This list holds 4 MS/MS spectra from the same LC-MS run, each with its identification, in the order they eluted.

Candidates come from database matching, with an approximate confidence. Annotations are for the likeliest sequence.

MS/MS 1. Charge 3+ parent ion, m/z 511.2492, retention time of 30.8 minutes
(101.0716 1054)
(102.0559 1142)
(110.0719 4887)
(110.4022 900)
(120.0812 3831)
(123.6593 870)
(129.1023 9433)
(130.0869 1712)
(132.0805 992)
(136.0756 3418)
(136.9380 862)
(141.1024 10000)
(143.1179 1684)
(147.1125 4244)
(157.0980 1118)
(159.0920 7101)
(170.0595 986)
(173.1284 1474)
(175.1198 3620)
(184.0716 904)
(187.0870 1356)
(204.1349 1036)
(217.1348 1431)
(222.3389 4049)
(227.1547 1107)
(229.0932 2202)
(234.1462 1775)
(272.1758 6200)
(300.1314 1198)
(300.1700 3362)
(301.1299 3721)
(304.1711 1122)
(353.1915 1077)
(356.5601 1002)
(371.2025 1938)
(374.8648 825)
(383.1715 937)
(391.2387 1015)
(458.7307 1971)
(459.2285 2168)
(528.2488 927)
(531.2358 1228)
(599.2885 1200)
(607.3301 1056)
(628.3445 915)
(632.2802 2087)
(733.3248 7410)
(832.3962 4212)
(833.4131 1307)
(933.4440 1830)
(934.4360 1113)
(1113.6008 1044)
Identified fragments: {"110.07": "imm. H", "129.10": "y1-18", "130.09": "y1-17", "147.11": "y1", "159.09": "imm. W", "229.09": "int. NN", "234.15": "y2", "272.18": "a2", "300.13": "int. NNA", "300.17": "b2", "301.13": "int. WN", "353.19": "y3-18", "371.20": "y3", "531.24": "y4", "599.29": "b5", "632.28": "y5", "733.32": "y6", "832.40": "y7", "933.44": "y8"}
Hits:
1) LWNNATVTTC[Carbamidomethyl]HSK (secure, 99%)
Chemical formula: C65H102N20O21S
Bonds covered: 9 of 12
Protein match: C-1-tetrahydrofolate synthase, cytoplasmic (MTHFD1, P11586)
Residues: 186-198
Taxon: Homo sapiens

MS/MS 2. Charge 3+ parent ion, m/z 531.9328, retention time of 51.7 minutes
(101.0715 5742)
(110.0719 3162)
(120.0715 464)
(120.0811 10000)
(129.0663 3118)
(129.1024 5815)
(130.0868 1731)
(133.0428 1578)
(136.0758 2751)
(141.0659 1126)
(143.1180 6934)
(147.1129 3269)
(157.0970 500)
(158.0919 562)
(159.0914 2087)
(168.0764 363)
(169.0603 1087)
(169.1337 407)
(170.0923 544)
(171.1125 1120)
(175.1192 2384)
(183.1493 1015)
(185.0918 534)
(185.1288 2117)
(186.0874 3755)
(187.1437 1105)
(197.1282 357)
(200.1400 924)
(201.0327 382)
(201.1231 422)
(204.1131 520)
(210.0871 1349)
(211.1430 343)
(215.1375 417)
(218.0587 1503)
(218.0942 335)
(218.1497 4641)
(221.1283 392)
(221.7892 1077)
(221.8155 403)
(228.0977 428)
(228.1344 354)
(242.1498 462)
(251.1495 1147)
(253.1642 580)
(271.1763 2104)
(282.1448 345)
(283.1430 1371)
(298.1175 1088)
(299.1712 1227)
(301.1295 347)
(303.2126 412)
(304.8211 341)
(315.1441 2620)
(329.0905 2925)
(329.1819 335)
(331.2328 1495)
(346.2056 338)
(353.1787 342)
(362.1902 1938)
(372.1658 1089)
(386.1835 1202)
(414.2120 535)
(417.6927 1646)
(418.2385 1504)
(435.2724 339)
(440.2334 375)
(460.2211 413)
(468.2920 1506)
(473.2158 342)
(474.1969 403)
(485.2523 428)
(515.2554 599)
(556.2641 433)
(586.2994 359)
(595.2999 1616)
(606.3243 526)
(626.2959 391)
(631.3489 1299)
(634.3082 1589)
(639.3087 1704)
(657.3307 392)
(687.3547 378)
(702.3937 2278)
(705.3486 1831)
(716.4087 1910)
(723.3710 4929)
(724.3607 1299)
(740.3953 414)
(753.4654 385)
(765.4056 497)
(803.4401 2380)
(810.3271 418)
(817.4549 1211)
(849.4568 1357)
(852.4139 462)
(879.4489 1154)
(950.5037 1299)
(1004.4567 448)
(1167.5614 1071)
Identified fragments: {"101.07": "a2", "110.07": "imm. H", "120.08": "imm. F", "129.07": "b2", "129.10": "y1-18", "130.09": "y1-17", "133.04": "imm. C(cam)", "136.08": "imm. Y", "147.11": "y1", "158.09": "a3", "168.08": "b3-18", "186.09": "b3", "200.14": "y2-18", "201.12": "y2-17", "218.15": "y2", "242.15": "int. AGI", "271.18": "a4", "299.17": "b4", "331.23": "y3", "372.17": "int. AYH", "414.21": "int. YHL", "468.29": "y4", "473.22": "int. TAYH", "485.25": "int. AYHL", "639.31": "y11-18^2+", "702.39": "y6", "724.36": "y13-18^2+", "803.44": "y7", "950.50": "y8", "1167.56": "y10"}
Hits:
1) GAGIQGC[Carbamidomethyl]FTAYHLAK (secure, 99%)
Chemical formula: C71H108N20O20S
Bonds covered: 11 of 14
Protein match: Peroxisomal sarcosine oxidase (PIPOX, Q9P0Z9)
Residues: 14-28
Taxon: Homo sapiens

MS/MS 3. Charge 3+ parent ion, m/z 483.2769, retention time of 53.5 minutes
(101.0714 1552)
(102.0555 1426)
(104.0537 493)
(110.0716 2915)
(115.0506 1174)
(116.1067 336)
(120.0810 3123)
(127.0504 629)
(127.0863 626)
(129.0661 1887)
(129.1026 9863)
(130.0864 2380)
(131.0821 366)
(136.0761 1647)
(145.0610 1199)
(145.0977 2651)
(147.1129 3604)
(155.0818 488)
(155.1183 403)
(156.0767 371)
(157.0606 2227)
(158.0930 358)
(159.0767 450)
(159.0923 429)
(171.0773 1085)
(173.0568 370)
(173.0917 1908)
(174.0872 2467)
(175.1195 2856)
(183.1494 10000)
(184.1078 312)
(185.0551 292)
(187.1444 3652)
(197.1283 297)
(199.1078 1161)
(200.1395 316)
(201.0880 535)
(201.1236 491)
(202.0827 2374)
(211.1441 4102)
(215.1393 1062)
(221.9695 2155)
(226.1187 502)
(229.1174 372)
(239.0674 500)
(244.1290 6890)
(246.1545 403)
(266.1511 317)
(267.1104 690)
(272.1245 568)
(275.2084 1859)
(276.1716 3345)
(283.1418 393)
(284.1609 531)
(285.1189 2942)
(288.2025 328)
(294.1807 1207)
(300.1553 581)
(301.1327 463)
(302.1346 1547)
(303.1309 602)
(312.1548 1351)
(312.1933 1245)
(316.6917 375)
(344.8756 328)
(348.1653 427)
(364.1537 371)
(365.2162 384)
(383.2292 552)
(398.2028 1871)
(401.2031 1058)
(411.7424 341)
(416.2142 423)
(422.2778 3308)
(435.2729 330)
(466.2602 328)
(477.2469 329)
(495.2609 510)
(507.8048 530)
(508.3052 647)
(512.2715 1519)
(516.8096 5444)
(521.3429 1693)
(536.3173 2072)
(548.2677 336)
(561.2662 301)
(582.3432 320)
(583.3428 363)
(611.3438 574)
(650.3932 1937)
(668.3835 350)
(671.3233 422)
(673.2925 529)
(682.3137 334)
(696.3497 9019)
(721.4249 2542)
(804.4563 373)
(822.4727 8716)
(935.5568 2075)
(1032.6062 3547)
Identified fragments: {"102.06": "imm. E", "120.08": "imm. F", "129.10": "y1-18", "130.09": "y1-17", "147.11": "y1", "174.09": "a2", "185.06": "b2-17", "202.08": "b2", "275.21": "y2", "285.12": "b3-18", "294.18": "int. TIP-18", "300.16": "int. AEV", "302.13": "int. TAE", "303.13": "b3", "312.19": "int. TIP", "316.69": "y5-18^2+", "383.23": "int. PITA", "398.20": "b4-18", "401.20": "int. TAEV", "411.74": "y7^2+", "416.21": "b4", "422.28": "y3", "495.26": "b5-18", "507.80": "y9-18^2+", "508.31": "y9-18^2+ iso1", "512.27": "int. PITAE", "516.81": "y9^2+", "521.34": "y4", "611.34": "int. PITAEV", "650.39": "y5", "721.42": "y6", "804.46": "y7-18", "822.47": "y7", "935.56": "y8", "1032.61": "y9"}
Hits:
1) NSTIPITAEVFKK (secure, 99%)
Chemical formula: C66H110N16O20
Bonds covered: 11 of 12
Protein match: Malate dehydrogenase, mitochondrial (MDH2, P40926)
Residues: 145-157
Taxon: Homo sapiens

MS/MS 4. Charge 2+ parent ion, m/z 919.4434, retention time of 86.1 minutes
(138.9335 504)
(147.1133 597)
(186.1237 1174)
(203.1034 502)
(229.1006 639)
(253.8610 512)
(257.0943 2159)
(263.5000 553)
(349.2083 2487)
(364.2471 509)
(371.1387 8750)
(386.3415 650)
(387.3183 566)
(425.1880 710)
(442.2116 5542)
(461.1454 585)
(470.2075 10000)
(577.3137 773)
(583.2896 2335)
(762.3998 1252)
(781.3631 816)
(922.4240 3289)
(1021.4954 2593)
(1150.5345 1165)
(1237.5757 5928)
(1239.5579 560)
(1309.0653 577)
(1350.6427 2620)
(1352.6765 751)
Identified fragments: {"147.11": "y1", "203.10": "int. TT", "349.21": "y3", "371.14": "b3-17", "461.15": "int. C[Carbamidomethyl]GQD", "470.21": "b4-17", "577.31": "y5", "583.29": "b5-17", "762.40": "y7", "922.42": "y8", "1021.50": "y9", "1150.53": "y10", "1237.58": "y11", "1350.64": "y12"}
Hits:
1) C[Carbamidomethyl]INVLSEVC[Carbamidomethyl]GQDITTK selected as M+1 (probable, 90%)
Chemical formula: C75H129N21O28S2
Bonds covered: 9 of 15
Protein match: Serine/threonine-protein phosphatase 2A 65 kDa regulatory subunit A alpha isoform (PPP2R1A, P30153)
Residues: 504-519
Taxon: Homo sapiens

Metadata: organism=Homo sapiens. Sample conditions: material: liver tissue; method: LC-MS/MS, Q Exactive HF. Fragment ions were generated by HCD.